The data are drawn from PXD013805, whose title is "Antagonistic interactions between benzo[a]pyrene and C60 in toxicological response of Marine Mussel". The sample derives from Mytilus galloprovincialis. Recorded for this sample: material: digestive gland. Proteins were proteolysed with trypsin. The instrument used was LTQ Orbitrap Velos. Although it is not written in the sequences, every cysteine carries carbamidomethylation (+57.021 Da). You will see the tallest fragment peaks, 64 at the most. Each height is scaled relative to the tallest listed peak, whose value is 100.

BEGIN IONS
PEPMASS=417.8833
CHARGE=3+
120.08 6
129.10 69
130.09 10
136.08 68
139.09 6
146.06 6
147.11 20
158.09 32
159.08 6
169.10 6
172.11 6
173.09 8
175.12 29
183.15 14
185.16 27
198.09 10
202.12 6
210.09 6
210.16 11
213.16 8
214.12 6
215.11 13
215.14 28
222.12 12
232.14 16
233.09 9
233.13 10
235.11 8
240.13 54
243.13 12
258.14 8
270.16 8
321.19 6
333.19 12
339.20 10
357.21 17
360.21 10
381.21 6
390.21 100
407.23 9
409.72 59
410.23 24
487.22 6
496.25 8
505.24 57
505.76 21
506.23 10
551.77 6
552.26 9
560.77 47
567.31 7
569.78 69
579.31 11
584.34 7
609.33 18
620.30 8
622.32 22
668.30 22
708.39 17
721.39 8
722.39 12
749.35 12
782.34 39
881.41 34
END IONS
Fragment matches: 136.08 -> Imm-Y | 158.09 -> y1-NH3 | 159.08 -> int. GT | 175.12 -> y1 | 214.12 -> int. VN | 215.11 -> y2-NH3 | 215.14 -> a2 | 232.14 -> y2 | 240.13 -> int. EK-H2O | 243.13 -> b2 | 258.14 -> int. EK | 333.19 -> y3 | 339.20 -> int. EKV-H2O | 357.21 -> int. EKV | 390.21 -> y4 | 487.22 -> y5-H2O | 496.25 -> y9-H2O(2+) | 505.24 -> y5 | 560.77 -> y10-H2O(2+) | 567.31 -> b5-NH3 | 569.78 -> y10(2+) | 584.34 -> b5 | 668.30 -> y6 | 782.34 -> y7 | 881.41 -> y8
Top candidate: IEKVNYDGTGR (99%)
Formula: C53H86N16O19
Calculated monoisotopic mass: 1250.6255 Da
Precursor mass error: +2.0 ppm
Matched intensity: 57%
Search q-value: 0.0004
Protein: Low-density lipoprotein receptor-related protein 4 (MGAL_10B056357, A0A8B6F3V9)
Organism: Mytilus galloprovincialis